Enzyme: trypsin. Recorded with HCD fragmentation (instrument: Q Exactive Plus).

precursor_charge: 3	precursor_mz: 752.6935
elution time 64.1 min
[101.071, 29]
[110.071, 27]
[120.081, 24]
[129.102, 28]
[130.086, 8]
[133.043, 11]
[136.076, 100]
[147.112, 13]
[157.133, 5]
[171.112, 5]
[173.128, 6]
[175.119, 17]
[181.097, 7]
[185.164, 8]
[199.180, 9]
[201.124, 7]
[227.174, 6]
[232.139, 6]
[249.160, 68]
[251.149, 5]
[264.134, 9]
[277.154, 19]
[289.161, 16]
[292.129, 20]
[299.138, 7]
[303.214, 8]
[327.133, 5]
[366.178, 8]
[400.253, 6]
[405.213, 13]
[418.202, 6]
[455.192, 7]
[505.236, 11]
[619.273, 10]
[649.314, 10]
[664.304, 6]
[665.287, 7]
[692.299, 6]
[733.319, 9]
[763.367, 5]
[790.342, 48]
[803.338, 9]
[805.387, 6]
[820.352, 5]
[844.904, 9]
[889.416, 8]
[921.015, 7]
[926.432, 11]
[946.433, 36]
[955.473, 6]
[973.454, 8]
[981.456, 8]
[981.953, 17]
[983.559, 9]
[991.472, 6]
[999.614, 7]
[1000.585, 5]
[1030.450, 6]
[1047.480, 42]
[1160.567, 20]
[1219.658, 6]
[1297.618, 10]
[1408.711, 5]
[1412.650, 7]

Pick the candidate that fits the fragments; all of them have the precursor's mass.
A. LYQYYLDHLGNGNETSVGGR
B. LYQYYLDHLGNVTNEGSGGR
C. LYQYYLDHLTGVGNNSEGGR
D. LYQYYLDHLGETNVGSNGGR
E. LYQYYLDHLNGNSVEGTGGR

Select C (LYQYYLDHLTGVGNNSEGGR). b and y ions with a match: 13 for A, 13 for B, 20 for C, 13 for D and 13 for E.

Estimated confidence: almost certain
Peaks accounted for:
immonium Q	101.071
immonium H	110.071
immonium Y	136.076
y1	175.119
y2	232.139
a2	249.160
int(HL)	251.149
int(YQ-CO)	264.134
b2	277.154
y3	289.161
int(YQ)	292.129
int(YY-CO)	299.138
int(YY)	327.133
int(LDH)	366.178
b3	405.213
y4	418.202
int(YQY)	455.192
y5	505.236
y6	619.273
y13²⁺	649.314
y7	733.319
y15²⁺	763.367
y8	790.342
y16²⁺	844.904
y9	889.416
y17²⁺	926.432
y10	946.433
y18-H2O²⁺	981.456
y18-NH3²⁺	981.953
y11-NH3	1030.450
y11	1047.480
y12	1160.567
y13	1297.618
y14	1412.650